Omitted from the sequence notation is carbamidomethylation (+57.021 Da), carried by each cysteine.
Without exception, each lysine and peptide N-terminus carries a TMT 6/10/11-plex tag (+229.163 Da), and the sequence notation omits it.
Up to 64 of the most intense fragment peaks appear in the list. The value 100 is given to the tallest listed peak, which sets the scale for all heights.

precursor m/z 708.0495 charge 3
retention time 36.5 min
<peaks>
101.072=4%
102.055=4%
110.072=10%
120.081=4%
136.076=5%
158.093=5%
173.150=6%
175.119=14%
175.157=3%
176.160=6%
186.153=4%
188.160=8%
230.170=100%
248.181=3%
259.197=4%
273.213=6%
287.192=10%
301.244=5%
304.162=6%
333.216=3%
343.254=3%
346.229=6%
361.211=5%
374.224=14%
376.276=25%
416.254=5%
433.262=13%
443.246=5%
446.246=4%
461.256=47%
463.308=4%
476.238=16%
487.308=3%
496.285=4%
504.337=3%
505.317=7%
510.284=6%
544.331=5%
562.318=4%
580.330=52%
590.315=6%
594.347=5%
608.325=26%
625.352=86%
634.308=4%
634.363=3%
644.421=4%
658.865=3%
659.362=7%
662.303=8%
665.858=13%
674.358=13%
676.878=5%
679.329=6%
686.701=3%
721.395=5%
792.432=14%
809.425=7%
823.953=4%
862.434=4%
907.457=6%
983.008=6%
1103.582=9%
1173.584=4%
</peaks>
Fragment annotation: y1 (376.28), y2 (505.32), y3 (634.36), y4 (721.40), y5 (792.43), y6 (907.46), y8 (1103.58), y11++ (823.95), b1 (361.21), b2 (476.24), b4 (662.30), b5++ (510.28), b8++ (665.86), y2-H2O (487.31), a1 (333.22), a4 (634.31), imm E (102.06), tag ion (230.17)
Top candidate: MDGEKPVDASEEK
Certainty: 0.99
Modifications: only the fixed ones; Monoisotopic mass: 2121.1232 Da; Share of listed intensity explained: 34%; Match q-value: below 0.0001; From protein: Threonine--tRNA ligase 1, cytoplasmic (Tars1, Q9D0R2); Location: 13-25; Precursor neutral mass: 2121.127 Da

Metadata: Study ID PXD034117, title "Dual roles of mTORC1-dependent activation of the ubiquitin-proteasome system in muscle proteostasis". The sample is from Mus musculus. Recorded for this sample: material: skeletal muscle. Enzyme used for proteolysis: trypsin. Note that the instrument was Q Exactive HF.